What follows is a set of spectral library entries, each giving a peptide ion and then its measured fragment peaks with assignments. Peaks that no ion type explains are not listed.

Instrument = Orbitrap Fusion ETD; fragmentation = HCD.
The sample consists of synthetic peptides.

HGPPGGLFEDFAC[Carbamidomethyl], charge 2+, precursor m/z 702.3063
102.055 2 imm(E)
120.080 40 imm(F)
133.043 9 imm(C(cam))
179.048 100 y1
250.085 49 y2
277.118 3 int FE
392.145 10 int FED
397.155 3 y3
446.211 2 b5
446.720 5 b9++
495.228 3 b10-H2O++
504.232 52 b10++
577.770 4 b11++
616.318 18 b7
763.390 13 b8
892.430 17 b9
989.443 5 b10-H2O
1007.453 53 b10
1136.533 4 b11-H2O
1154.527 34 b11
1207.558 3 b12-H2O
1225.558 48 b12
Confidence in the match: 0.99